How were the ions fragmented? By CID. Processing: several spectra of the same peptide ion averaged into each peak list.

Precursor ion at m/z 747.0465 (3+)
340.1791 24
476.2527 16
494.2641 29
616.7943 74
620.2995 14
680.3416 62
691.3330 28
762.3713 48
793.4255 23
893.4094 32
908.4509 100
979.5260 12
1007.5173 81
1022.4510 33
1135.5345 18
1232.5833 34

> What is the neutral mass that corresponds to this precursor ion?
From (m/z − 1.00728) × 3 we get 2238.118 Da.

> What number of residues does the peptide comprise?
20 residues.

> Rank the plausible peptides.
HGVSIWIDVPLEMAANDMLK [99%]

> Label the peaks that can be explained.
340.1791 (int PLE) | 476.2527 (b5-H2O) | 494.2641 (b5) | 616.7943 (y11^2) | 620.2995 (y5) | 680.3416 (b6) | 691.3330 (y6) | 762.3713 (y7) | 793.4255 (b7) | 893.4094 (y8) | 908.4509 (b8) | 979.5260 (a9) | 1007.5173 (b9) | 1022.4510 (y9) | 1135.5345 (y10) | 1232.5833 (y11)

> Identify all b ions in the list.
b5, b6, b7, b8 and b9.

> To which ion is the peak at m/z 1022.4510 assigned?
Peak m/z 1022.4510 -> y9: the last 9 residues (EMAANDMLK), charge 1+.